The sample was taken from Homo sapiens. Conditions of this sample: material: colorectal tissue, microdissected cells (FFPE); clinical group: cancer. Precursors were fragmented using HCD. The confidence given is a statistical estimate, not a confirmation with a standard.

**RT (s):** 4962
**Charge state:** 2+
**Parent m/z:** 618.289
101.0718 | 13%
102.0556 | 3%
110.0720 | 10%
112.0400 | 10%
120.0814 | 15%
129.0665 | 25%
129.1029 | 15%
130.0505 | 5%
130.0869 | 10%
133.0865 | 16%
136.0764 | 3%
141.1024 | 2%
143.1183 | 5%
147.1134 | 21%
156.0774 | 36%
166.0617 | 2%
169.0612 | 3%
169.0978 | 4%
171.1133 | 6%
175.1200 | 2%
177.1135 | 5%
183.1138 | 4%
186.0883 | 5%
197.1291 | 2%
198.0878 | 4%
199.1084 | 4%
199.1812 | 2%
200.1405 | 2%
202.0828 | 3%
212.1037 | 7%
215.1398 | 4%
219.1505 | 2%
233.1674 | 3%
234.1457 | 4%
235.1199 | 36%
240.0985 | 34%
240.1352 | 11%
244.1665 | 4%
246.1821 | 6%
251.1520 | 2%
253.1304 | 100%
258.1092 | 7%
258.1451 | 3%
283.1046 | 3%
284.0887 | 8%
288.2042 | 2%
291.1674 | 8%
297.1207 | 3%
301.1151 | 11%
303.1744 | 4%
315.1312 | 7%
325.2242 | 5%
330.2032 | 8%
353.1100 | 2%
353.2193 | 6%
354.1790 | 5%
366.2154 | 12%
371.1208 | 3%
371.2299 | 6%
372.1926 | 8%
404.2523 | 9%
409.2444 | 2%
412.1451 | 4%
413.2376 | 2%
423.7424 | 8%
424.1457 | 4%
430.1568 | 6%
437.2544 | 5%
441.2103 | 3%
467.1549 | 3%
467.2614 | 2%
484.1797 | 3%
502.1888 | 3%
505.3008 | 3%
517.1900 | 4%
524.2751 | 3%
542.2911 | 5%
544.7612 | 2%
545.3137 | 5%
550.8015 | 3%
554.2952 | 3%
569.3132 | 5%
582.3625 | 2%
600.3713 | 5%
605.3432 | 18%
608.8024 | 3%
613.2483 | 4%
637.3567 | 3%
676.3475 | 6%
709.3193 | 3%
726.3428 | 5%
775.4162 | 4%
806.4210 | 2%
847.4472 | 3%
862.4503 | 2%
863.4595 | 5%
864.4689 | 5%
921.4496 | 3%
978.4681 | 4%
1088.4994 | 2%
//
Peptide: (ac)-SQGDSNPAAIPH, probability 0.99
Formula: C51H78N16O20
Protein match: Platelet-activating factor acetylhydrolase IB subunit alpha2 (PAFAH1B2, P68402)
Protein positions: 2-13
Taxon: Homo sapiens
Measured neutral mass: 1234.563 Da
Annotated peaks: 156.0774 = y1; 253.1304 = y2; 366.2154 = y3; 437.2544 = y4; 605.3432 = y6; 303.1744 = y6 2+; 806.4210 = y8; 921.4496 = y9; 978.4681 = y10; 130.0505 = b1; 258.1092 = b2; 315.1312 = b3; 430.1568 = b4; 517.1900 = b5; 235.1199 = y2-H2O; 544.7612 = y11-H2O 2+; 240.0985 = b2-H2O; 297.1207 = b3-H2O; 412.1451 = b4-H2O; 102.0556 = a1; 240.1352 = PAA internal; 301.1151 = QGD internal; 353.2193 = PAAI internal; 354.1790 = NPAA internal; 101.0718 = imm Q; 110.0720 = imm H